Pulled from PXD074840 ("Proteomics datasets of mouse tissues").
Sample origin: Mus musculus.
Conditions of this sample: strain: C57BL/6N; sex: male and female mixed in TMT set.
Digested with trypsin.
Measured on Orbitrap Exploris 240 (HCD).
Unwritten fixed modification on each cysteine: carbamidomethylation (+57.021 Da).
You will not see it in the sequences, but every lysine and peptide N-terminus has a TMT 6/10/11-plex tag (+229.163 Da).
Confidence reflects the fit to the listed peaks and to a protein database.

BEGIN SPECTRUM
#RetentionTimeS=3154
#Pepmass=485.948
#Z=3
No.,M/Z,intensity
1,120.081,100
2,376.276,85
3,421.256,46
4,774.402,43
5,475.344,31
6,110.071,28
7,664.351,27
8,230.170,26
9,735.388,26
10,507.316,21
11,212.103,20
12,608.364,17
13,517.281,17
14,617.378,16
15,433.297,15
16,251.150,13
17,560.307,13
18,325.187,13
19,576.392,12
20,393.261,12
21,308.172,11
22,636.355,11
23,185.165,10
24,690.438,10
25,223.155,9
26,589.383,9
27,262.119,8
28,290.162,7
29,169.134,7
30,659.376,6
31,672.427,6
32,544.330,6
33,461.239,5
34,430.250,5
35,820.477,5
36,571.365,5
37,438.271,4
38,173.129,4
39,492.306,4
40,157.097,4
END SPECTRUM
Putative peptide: AESFALTMK (prob. 0.99)
Molecular formula: C60[13C]8H112N12[15N]2O18S; Share of listed intensity explained: 47%; Bonds covered: 7 of 8; Protein match: UDP-glucuronosyltransferase 3A2 (Ugt3a2, Q8JZZ0); Residues: 417-425
Fragment assignments:
imm(F)	120.081
whole tag	230.170
y1	376.276
b2	430.250
y2	507.316
b3	517.281
y3	608.364
a4	636.355
b4	664.351
b5	735.388